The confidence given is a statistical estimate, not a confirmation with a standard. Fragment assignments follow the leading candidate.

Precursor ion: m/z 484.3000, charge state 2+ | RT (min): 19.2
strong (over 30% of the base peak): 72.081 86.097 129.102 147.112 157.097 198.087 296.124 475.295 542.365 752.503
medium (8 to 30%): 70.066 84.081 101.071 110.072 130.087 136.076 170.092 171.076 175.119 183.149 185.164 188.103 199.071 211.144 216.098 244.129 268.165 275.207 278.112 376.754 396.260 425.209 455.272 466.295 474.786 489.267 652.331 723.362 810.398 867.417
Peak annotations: 147.112 y_1, 275.207 y_2, 542.365 y_5, 752.503 y_7, 376.754 y_7^2, 216.098 b_2, 129.102 y_1-H2O, 130.087 y_1-NH3, 198.087 b_2-H2O, 199.071 b_2-NH3, 296.124 b_3-NH3, 101.071 a_1, 188.103 a_2, 475.295 precursor-H2O^2, 183.149 int(PL-CO), 211.144 int(PL), 268.165 int(PAV), 396.260 int(PAVK), 70.066 imm. P, 72.081 imm. V, 84.081 imm. K-NH3, 86.097 imm. L/I
Leading candidate: QSPLPAVKK
Posterior probability: 0.99
PTMs: none
Chemical formula: C44H78N12O12
Intensity explained: 74%
From protein: RRM domain-containing protein (A0A7M7Q6E7)
Position in protein: 577-585
Precursor neutral mass: 966.585 Da
Likely also present: VGSAYENVK [z=2] - 157.097 b_2, 244.129 b_3, 489.267 y_4, 652.331 y_5, 723.362 y_6, 810.398 y_7, 867.417 y_8

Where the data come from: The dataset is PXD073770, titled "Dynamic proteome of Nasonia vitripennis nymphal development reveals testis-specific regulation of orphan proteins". Species of origin: Nasonia vitripennis. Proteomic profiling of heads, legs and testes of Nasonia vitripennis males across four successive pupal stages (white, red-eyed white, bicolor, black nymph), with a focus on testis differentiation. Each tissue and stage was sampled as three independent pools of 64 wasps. The protein sample was treated with trypsin for digestion. Analysis was carried out on Q Exactive HF.